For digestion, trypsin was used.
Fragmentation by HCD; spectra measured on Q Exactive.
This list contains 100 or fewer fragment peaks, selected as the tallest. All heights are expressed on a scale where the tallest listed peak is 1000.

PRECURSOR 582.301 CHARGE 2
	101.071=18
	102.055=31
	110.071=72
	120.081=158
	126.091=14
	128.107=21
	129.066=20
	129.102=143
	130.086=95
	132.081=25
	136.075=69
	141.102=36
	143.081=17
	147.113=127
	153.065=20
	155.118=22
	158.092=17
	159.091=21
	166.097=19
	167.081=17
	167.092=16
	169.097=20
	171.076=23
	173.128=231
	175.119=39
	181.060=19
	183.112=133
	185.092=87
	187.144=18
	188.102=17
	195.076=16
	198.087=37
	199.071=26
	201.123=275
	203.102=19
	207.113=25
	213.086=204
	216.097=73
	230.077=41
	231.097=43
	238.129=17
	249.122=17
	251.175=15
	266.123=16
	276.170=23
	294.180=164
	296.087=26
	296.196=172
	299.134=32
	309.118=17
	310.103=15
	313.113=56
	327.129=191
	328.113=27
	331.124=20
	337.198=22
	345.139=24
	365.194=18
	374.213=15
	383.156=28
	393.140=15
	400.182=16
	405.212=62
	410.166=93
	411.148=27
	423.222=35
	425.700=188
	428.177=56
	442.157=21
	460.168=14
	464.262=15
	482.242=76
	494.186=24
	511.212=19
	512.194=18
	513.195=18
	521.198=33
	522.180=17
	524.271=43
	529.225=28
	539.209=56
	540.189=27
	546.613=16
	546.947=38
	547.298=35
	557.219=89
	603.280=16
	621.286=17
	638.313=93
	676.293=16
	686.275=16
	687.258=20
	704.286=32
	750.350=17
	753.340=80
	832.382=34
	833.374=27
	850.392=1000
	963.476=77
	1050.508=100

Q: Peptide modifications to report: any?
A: No, nothing to report.

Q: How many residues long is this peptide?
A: It has 10 residues.

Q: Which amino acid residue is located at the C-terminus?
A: Lysine, symbol K.

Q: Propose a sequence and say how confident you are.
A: ISIPDNTEFK
Probability: 0.99

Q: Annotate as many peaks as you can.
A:
- 147.113: y1 +K
- 294.180: y2 +F
- 423.222: y3 +E
- 524.271: y4 +T
- 638.313: y5 +N
- 753.340: y6 +D
- 850.392: y7 +P
- 425.700: y7++
- 963.476: y8 +I
- 482.242: y8++
- 1050.508: y9 +S
- 201.123: b2 +IS
- 129.102: y1-H2O
- 130.086: y1-NH3
- 276.170: y2-H2O
- 405.212: y3-H2O
- 621.286: y5-NH3
- 832.382: y7-H2O
- 833.374: y7-NH3
- 183.112: b2-H2O
- 296.196: b3-H2O
- 173.128: a2
- 185.092: internal PD-CO
- 188.102: internal NT-CO
- 198.087: internal NT-H2O
- 203.102: internal TE-CO
- 213.086: internal PD
- 216.097: internal NT
- 230.077: internal DN
- 231.097: internal TE
- 313.113: internal DNT-H2O
- 327.129: internal PDN
- 331.124: internal DNT
- 345.139: internal NTE
- 428.177: internal PDNT
- 460.168: internal DNTE
- 557.219: internal PDNTE
- 704.286: internal PDNTEF
- 102.055: imm E
- 120.081: imm F

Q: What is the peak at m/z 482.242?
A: The peak at m/z 482.242 comes from y8++, that is, the last 8 residues (IPDNTEFK), charge 2+.

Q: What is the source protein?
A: Hypoxanthine phosphoribosyltransferase (bma-hprt-1, A0A0H5S2S1), residues 10 to 19.

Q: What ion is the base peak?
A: The peak at m/z 850.392 is assigned to y7, which represents the last 7 residues (PDNTEFK), charge 1+.

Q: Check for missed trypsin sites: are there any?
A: No, none.